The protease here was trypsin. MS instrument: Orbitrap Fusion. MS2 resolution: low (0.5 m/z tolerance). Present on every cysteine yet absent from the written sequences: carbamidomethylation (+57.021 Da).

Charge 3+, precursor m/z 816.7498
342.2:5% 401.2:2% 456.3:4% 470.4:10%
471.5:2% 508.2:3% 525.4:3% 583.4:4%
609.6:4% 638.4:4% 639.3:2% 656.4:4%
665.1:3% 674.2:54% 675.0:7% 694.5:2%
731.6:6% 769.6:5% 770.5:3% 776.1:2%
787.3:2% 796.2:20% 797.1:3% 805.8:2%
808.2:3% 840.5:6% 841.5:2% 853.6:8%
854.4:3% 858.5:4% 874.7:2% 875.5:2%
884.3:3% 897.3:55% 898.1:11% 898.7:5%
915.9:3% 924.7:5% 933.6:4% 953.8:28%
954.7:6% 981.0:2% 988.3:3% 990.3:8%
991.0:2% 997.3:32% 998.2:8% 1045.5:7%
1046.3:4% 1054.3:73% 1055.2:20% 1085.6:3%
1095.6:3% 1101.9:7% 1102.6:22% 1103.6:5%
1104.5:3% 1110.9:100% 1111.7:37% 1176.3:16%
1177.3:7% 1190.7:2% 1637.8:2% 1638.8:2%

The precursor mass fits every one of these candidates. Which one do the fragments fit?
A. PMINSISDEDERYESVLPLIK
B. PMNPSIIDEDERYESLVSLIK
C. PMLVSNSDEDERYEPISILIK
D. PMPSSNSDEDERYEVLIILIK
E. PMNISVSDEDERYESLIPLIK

A = PMINSISDEDERYESVLPLIK. b and y ions matched: 26 for A, 3 for B, 4 for C, 7 for D and 9 for E.

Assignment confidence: 0.99
Identified fragments:
* 342.2 = b3
* 456.3 = b4
* 470.4 = y4
* 471.5 = y4 isotope
* 583.4 = y5
* 609.6 = y10++
* 638.4 = b6-H2O
* 639.3 = b6-H2O isotope
* 656.4 = b6
* 674.2 = y11++
* 731.6 = y12++
* 769.6 = y7
* 770.5 = y7 isotope
* 776.1 = b13++
* 796.2 = y13++
* 853.6 = y14++
* 858.5 = b8
* 884.3 = b15++
* 897.3 = y15++
* 898.7 = y8
* 933.6 = b16++
* 953.8 = y16++
* 981.0 = b17-H2O++
* 990.3 = b17++
* 997.3 = y17++
* 1054.3 = y18++
* 1102.6 = b10
* 1103.6 = b10 isotope
* 1110.9 = y19++
* 1176.3 = y20++